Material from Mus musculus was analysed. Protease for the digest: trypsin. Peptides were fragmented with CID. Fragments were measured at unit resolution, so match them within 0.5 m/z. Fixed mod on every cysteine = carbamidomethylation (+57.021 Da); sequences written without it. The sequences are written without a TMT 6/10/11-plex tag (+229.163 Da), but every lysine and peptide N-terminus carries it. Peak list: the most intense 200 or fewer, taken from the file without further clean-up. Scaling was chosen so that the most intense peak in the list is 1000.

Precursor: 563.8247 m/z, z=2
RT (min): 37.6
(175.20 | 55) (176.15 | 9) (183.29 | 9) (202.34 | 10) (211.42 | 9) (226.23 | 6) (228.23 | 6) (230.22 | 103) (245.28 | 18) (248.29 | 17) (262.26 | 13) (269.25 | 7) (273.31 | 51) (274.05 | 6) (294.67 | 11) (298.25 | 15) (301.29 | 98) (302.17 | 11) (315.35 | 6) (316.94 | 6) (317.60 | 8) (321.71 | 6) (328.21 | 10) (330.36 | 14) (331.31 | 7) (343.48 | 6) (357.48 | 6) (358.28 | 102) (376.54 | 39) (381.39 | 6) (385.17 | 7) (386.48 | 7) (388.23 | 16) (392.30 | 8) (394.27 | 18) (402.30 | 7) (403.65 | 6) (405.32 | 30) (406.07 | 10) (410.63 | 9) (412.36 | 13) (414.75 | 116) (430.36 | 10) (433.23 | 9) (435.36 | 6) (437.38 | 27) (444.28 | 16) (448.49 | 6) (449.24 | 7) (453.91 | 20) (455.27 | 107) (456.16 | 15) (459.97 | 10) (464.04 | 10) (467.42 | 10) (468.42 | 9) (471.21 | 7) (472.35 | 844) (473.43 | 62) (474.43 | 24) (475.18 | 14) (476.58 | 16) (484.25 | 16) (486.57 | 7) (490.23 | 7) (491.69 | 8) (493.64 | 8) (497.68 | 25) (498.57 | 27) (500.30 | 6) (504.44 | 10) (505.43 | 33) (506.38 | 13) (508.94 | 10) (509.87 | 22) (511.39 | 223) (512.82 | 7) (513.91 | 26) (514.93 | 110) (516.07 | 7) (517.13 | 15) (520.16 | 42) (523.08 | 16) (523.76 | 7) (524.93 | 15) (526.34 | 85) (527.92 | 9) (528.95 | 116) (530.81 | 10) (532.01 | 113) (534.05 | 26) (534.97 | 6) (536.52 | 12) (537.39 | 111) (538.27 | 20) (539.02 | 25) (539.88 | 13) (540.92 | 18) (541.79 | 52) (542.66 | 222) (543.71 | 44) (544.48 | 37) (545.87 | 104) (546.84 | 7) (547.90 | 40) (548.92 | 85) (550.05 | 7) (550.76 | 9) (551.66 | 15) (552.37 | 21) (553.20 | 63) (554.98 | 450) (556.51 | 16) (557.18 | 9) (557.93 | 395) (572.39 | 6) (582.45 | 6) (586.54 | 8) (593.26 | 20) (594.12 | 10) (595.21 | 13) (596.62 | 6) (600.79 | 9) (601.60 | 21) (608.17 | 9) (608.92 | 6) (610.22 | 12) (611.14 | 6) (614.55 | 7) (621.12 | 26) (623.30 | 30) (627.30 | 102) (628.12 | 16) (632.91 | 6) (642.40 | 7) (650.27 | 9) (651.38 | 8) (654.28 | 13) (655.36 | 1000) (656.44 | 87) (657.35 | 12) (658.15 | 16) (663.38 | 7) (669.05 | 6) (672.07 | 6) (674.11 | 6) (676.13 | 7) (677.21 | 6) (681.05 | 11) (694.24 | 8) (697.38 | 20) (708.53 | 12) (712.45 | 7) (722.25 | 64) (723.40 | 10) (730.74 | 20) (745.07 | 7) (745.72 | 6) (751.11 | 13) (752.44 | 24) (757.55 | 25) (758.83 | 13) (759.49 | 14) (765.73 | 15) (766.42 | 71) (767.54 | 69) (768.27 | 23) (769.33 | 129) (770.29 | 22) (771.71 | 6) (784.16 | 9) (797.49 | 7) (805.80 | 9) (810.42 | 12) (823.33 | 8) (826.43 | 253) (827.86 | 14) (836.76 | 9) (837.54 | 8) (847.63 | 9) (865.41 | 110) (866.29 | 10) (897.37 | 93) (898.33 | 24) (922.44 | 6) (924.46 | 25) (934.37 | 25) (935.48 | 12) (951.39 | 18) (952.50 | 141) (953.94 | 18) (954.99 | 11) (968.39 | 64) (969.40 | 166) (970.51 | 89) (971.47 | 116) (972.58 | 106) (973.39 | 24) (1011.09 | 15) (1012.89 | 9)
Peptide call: AGPAEPLSR
Confidence: 99%
Not ruled out: none in contention
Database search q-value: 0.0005
Protein match: Microtubule cross-linking factor 1 (Mtcl1, Q3UHU5)
Protein positions: 132-140
Organism: Mus musculus
Fragment assignments: 175.20 [y1]; 472.35 [y4]; 769.33 [y7]; 826.43 [y8]; 301.29 [b1]; 358.28 [b2]; 455.27 [b3]; 526.34 [b4]; 655.36 [b5]; 865.41 [b7]; 952.50 [b8]; 437.38 [b3-H2O]; 934.37 [b8-H2O]; 273.31 [a1]; 554.98 [p-H2O++]; 456.16 [b3 iso1]; 473.43 [y4 iso1]; 656.44 [b5 iso1]; 770.29 [y7 iso1]; 866.29 [b7 iso1]; 935.48 [b8-H2O iso1]